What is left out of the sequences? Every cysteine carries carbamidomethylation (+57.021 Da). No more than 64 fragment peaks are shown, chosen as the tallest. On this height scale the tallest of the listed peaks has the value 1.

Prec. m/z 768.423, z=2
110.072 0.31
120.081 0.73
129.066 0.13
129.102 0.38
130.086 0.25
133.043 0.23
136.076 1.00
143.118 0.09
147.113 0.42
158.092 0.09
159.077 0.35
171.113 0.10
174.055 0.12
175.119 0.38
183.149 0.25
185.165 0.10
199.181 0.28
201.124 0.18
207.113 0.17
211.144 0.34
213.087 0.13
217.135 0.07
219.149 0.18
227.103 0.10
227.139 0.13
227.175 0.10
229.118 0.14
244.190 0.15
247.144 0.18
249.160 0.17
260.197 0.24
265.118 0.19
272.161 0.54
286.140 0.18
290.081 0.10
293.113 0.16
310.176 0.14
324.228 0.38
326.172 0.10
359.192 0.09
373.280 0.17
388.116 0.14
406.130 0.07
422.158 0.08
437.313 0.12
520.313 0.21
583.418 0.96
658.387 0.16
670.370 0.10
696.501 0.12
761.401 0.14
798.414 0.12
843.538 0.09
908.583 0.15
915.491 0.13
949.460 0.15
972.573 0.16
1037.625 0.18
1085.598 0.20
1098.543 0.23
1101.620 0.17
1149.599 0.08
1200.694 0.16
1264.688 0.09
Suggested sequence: TGLYEEM[Oxidation]IPLLLK (99%)
Chemical formula: C71H118N14O21S
Calculated mass: 1534.8317 Da
Matched intensity: 46%
Backbone bonds with an ion: 10 of 12
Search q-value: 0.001
Precursor neutral mass: 1534.831 Da
Order taken from the database: T1-G2, P9-L10
What each peak is:
110.072 0.31 unknown
120.081 0.73 unknown
129.066 0.13 unknown
129.102 0.38 y1-H2O
130.086 0.25 y1-NH3
133.043 0.23 unknown
136.076 1.00 imm(Y)
143.118 0.09 unknown
147.113 0.42 y1
158.092 0.09 unknown
159.077 0.35 b2
171.113 0.10 unknown
174.055 0.12 unknown
175.119 0.38 unknown
183.149 0.25 unknown
185.165 0.10 unknown
199.181 0.28 unknown
201.124 0.18 unknown
207.113 0.17 unknown
211.144 0.34 unknown
213.087 0.13 unknown
217.135 0.07 unknown
219.149 0.18 unknown
227.103 0.10 unknown
227.139 0.13 unknown
227.175 0.10 unknown
229.118 0.14 unknown
244.190 0.15 unknown
247.144 0.18 unknown
249.160 0.17 unknown
260.197 0.24 y2
265.118 0.19 unknown
272.161 0.54 b3
286.140 0.18 unknown
290.081 0.10 unknown
293.113 0.16 unknown
310.176 0.14 unknown
324.228 0.38 int IPL
326.172 0.10 unknown
359.192 0.09 unknown
373.280 0.17 y3
388.116 0.14 int EEM[Oxidation]-H2O
406.130 0.07 int EEM[Oxidation]
422.158 0.08 int YEE
437.313 0.12 int IPLL
520.313 0.21 unknown
583.418 0.96 y5
658.387 0.16 unknown
670.370 0.10 unknown
696.501 0.12 y6
761.401 0.14 unknown
798.414 0.12 unknown
843.538 0.09 y7
908.583 0.15 y8-CH4SO
915.491 0.13 unknown
949.460 0.15 unknown
972.573 0.16 y8
1037.625 0.18 y9-CH4SO
1085.598 0.20 unknown
1098.543 0.23 unknown
1101.620 0.17 y9
1149.599 0.08 unknown
1200.694 0.16 y10-CH4SO
1264.688 0.09 y10

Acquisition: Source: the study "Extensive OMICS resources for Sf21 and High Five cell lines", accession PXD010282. Species listed for the study: Spodoptera frugiperda and Trichoplusia ni. Sample conditions: strain: Sf21; material: cells; extract: tryptic peptides, high pH reversed-phase prefractionated; method: MaxQuant Andromeda peak list, HCD FTMS. Proteolytic enzyme: trypsin. Fragment m/z values are singly charged equivalents where a charge could be assigned, and as recorded otherwise.